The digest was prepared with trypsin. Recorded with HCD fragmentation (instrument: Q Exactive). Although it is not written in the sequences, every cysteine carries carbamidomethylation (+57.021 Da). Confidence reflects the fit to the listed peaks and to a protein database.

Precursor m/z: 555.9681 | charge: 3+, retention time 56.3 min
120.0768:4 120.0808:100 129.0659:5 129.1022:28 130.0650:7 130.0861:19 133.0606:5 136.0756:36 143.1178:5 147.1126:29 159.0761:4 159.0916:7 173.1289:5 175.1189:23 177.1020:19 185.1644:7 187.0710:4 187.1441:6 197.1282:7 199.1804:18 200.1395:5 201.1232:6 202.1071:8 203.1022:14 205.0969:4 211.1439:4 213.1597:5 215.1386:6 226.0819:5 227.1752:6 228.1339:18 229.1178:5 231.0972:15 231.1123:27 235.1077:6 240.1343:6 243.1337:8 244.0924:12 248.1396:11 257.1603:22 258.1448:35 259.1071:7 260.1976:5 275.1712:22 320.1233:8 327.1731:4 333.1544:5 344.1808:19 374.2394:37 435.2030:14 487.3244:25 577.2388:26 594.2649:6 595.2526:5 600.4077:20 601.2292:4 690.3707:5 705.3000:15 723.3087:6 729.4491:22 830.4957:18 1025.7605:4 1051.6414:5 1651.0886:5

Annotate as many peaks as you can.
120.0808: immonium F, 129.1022: y1-H2O, 130.0861: y1-NH3, 147.1126: y1, 177.1020: int FG-CO, 185.1644: int LV-CO, 187.1441: int LT-CO, 197.1282: int LT-H2O, 199.1804: int LL-CO, 200.1395: int VQ-CO, 203.1022: int TE-CO, 205.0969: int FG, 213.1597: int LV, 215.1386: int LT, 227.1752: int LL, 228.1339: int VQ, 231.0972: int TE, 243.1337: int EL, 244.0924: int DQ, 248.1396: a2, 257.1603: y2-H2O, 258.1448: y2-NH3, 259.1071: b2-NH3, 275.1712: y2, 320.1233: int GFD, 333.1544: b3, 344.1808: int LTE, 374.2394: y3, 487.3244: y4, 577.2388: b5-H2O, 595.2526: b5, 600.4077: y5, 705.3000: b6-H2O, 723.3087: b6, 729.4491: y6, 830.4957: y7

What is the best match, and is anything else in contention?
- QFGFDQLTELLVQK (high)

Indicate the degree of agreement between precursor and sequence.
That is an error of +3.1 ppm, since the calculated m/z is 555.9664.

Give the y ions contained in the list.
y1, y2, y3, y4, y5, y6 and y7.

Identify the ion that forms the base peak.
You are looking at immonium F at m/z 120.0808, which corresponds to the immonium ion of phenylalanine.

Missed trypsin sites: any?
No missed cleavages.